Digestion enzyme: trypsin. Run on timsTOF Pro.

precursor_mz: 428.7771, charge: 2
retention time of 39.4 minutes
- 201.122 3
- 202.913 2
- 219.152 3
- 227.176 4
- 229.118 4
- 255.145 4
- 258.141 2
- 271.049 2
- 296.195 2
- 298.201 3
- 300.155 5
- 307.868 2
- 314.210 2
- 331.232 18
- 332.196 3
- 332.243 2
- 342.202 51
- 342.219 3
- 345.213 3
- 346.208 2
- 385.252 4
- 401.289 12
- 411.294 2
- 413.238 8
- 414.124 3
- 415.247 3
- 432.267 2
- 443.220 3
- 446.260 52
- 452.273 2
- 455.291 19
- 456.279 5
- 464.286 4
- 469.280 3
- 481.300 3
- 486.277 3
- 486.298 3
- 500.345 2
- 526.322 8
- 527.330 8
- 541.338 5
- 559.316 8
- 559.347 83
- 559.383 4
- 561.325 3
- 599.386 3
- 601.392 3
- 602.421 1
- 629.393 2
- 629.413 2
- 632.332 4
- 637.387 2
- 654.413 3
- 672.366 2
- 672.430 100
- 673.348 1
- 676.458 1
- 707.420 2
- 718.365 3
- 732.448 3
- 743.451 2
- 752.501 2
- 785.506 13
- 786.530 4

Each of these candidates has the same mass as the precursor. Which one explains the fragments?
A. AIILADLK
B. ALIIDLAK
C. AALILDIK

B, that is, ALIIDLAK.

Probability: 0.99
Matched peaks: y2-NH3 at 201.12, LI internal at 227.18, ID internal at 229.12, DLA internal at 300.16, y3-NH3 at 314.21, y3 at 331.23, IID internal at 342.20, b4 at 411.29, IDLA internal at 413.24, y4 at 446.26, b5 at 526.32, y5-H2O at 541.34, y5 at 559.35, y6-H2O at 654.41, y6 at 672.43, y7 at 785.51